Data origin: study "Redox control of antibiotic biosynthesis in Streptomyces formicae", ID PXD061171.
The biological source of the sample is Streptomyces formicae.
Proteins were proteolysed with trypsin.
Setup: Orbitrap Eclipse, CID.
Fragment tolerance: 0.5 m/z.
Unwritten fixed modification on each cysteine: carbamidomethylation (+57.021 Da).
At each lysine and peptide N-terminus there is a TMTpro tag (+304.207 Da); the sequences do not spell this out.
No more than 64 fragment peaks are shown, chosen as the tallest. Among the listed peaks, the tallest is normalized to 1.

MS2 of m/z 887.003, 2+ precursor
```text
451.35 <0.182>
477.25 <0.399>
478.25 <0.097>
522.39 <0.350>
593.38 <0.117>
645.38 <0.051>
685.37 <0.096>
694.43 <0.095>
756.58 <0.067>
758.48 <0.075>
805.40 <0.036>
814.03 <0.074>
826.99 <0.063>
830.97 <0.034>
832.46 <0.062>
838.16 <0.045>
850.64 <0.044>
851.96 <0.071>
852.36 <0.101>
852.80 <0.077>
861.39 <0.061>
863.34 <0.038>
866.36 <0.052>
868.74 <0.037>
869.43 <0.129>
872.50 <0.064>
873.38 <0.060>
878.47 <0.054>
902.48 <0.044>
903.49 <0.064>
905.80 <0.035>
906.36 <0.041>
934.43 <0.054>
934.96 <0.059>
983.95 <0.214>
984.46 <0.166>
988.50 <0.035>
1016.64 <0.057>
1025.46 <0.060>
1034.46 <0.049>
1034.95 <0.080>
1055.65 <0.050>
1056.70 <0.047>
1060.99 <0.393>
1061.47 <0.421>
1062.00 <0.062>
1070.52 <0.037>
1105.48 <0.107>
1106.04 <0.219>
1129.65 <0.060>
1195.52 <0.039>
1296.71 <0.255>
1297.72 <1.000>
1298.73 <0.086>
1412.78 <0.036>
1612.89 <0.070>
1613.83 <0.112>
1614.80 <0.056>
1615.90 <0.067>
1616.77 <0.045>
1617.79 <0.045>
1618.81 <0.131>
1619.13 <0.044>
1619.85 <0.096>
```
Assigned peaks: 902.48 = y8, 1296.71 = y12, 477.25 = b2 +GD, 645.38 = b4 +PA, 758.48 = b5 +L, 1055.65 = b8 +IAL, 478.25 = b2 isotope
Candidates:
#1 GDPALIALWTANAR (prob. 0.90)
PTMs: only the fixed ones
Elemental formula: C74[13C]7H130N20[15N]2O22
Calculated monoisotopic mass: 1771.9906 Da
Explained intensity: 14%
Backbone bonds with an ion: 5 of 13
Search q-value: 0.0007
Observed mass: 1771.991 Da